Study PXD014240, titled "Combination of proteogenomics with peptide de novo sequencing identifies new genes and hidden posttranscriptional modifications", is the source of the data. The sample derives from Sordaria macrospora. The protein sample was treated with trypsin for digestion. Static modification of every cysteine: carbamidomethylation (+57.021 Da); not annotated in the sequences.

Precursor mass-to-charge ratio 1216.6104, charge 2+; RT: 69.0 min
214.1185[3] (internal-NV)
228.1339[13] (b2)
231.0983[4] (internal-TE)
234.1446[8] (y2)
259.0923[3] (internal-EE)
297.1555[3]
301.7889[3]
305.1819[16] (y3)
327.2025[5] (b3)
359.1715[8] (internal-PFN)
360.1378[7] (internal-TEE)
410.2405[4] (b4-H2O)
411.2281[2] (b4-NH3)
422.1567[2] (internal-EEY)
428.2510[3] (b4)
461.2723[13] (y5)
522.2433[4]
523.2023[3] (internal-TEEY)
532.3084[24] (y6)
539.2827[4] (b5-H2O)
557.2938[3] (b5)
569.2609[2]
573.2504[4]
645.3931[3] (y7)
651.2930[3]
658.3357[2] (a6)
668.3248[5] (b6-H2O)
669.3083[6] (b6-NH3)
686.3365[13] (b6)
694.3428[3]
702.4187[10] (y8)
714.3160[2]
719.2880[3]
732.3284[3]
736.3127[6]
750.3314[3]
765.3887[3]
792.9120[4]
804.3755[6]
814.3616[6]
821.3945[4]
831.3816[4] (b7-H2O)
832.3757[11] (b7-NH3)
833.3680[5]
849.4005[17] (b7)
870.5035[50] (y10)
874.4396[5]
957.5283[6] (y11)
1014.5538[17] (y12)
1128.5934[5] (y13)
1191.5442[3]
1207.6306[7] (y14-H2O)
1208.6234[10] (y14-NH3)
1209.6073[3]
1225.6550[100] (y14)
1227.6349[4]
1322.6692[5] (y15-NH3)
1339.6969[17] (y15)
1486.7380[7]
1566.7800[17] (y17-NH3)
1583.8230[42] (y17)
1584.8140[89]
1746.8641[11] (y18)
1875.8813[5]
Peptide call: LNVTEEYPFNPNGSPAGIAGVASK - 0.99
Mods: none
Molecular formula: C108H166N28O36
Monoisotopic mass: 2431.2020 Da
Precursor mass error: +1.8 ppm
Share of listed intensity explained: 73%
Bonds covered: 18 of 23
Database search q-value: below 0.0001
Protein's organism: Sordaria macrospora
Precursor neutral mass: 2431.206 Da
Stretches of unproven order: L1-N2, P8-F9, P15-A16, G20-V21, S23-K24